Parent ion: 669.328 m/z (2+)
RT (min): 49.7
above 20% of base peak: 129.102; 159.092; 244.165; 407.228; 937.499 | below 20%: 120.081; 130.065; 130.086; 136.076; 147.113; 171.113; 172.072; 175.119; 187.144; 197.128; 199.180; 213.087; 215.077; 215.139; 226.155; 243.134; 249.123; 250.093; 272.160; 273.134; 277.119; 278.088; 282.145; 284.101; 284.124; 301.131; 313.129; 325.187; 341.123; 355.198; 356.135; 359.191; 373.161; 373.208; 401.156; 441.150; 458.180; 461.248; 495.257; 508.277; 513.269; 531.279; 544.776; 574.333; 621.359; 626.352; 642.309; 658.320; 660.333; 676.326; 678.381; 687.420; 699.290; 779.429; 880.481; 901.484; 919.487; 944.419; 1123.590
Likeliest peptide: (carb)-GNWGTTGLTYPK - 0.99
PTMs: carbamylation on the N-terminus; Matched intensity: 68%; Backbone bonds with an ion: 10 of 11; Protein: Dysferlin (DYSF, O75923); Position in protein: 892-903; Taxon: Homo sapiens; Neutral mass: 1336.641 Da
Fragment assignments:
129.10 → y1-H2O
130.09 → y1-NH3
136.08 → immonium Y
147.11 → y1
159.09 → immonium W
171.11 → int GL
187.14 → int LT-CO
197.13 → int LT-H2O
215.08 → b2
215.14 → int LT
226.16 → y2-H2O
244.17 → y2
272.16 → int TGL
273.13 → int NW-CO
301.13 → int NW
373.16 → a3
373.21 → int TTGL
401.16 → b3
407.23 → y3
441.15 → b4-NH3
458.18 → b4
508.28 → y4
621.36 → y5
678.38 → y6
699.29 → b7-H2O
779.43 → y7
880.48 → y8
919.49 → y9-H2O
937.50 → y9

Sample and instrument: The sample derives from Homo sapiens. Experimental condition: clinical group: histologically normal; time: adult; material: monocytes; extract: basic reversed-phase peptide fractionation; method: basic reversed-phase fractionation, LTQ Orbitrap Elite; fraction: 12. Fragmentation | HCD.